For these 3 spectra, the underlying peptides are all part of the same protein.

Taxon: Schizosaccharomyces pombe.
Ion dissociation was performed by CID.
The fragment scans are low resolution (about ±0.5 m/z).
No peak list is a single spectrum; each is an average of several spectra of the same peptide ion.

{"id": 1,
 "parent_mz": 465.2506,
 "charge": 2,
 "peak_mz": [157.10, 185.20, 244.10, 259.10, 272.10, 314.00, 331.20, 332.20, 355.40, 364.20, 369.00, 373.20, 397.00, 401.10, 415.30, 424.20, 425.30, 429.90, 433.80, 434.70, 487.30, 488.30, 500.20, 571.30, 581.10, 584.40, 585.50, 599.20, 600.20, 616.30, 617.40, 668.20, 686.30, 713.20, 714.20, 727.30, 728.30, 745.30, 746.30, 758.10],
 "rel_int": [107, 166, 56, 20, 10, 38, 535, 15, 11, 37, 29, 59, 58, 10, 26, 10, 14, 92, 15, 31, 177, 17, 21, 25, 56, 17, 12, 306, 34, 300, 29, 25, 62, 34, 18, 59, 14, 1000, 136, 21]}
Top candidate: ALEEGVSPK
Match probability: 99%
Interpreted peaks: 745.30 = y7, 331.20 = y3, 599.20 = b6, 616.30 = y6, 487.30 = y5, 185.20 = b2, 746.30 = y7 iso1, 157.10 = a2, 429.90 = y8++, 686.30 = b7, 727.30 = y7-H2O, 373.20 = y7++, 581.10 = b6-H2O, 244.10 = y2, 600.20 = b6 iso1, 617.40 = y6 iso1, 571.30 = a6, 668.20 = b7-H2O, 500.20 = b5, 488.30 = y5 iso1

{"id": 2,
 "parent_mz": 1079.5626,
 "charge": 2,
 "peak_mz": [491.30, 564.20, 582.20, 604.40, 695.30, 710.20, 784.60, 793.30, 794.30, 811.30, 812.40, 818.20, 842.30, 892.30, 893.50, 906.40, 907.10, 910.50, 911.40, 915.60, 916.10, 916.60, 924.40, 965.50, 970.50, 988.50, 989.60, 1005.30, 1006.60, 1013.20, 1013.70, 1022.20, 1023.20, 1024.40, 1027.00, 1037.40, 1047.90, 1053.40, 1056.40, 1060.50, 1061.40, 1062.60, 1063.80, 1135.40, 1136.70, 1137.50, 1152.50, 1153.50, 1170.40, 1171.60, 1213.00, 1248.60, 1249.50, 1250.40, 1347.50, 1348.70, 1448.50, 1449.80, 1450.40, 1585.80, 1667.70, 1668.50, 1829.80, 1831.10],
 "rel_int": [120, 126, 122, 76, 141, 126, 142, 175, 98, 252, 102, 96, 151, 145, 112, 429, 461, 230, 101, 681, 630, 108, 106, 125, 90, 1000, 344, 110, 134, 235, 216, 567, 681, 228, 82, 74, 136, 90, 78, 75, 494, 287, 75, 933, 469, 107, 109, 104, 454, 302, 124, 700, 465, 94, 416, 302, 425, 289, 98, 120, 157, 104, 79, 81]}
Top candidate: DNVPFHTVIFPSSLLGTGEK
Match probability: 99%
Interpreted peaks: 988.50 = y10, 1135.40 = y11, 1248.60 = y12, 915.60 = y17++, 1023.20 = b9, 1022.20 = y19++, 1249.50 = y12 iso1, 1170.40 = b10, 1448.50 = y14, 1347.50 = y13, 989.60 = y10 iso1, 1171.60 = b10 iso1, 1348.70 = y13 iso1, 811.30 = b7, 910.50 = b8, 793.30 = b7-H2O or y15++, 1667.70 = b15, 892.30 = b8-H2O, 1006.60 = b19++ or b9-NH3, 710.20 = b6, 491.30 = y5, 1585.80 = y15, 1005.30 = b9-H2O, 1152.50 = b10-H2O, 1668.50 = b15 iso1, 812.40 = b7 iso1, 911.40 = b8 iso1, 1829.80 = y17, 604.40 = y6

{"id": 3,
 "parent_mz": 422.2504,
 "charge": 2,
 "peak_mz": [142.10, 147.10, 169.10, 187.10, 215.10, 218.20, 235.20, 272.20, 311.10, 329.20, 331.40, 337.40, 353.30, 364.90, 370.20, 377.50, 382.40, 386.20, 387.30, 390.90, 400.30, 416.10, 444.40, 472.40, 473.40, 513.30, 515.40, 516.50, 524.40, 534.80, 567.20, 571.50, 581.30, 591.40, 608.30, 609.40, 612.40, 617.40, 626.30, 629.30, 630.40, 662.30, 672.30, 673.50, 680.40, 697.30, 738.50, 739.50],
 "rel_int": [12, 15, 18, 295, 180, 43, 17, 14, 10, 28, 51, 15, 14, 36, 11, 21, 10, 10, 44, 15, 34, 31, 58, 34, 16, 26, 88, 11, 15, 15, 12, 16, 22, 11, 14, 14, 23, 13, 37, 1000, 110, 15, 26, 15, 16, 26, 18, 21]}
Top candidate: DVNALLAK
Match probability: 99%
Interpreted peaks: 629.30 = y6, 187.10 = a2, 215.10 = b2, 630.40 = y6 iso1, 515.40 = y5, 444.40 = y4, 331.40 = y3, 218.20 = y2, 626.30 = b6, 364.90 = y7++, 400.30 = b4, 329.20 = b3, 513.30 = b5, 697.30 = b7, 612.40 = y6-NH3, 516.50 = y5 iso1

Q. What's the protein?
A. Probable methionine--tRNA ligase, cytoplasmic (rar1, Q9UUF2).

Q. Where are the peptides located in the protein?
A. ALEEGVSPK (280-288), DNVPFHTVIFPSSLLGTGEK (513-532), DVNALLAK (648-655).

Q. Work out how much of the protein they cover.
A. 37 of the 782 residues, or 5%.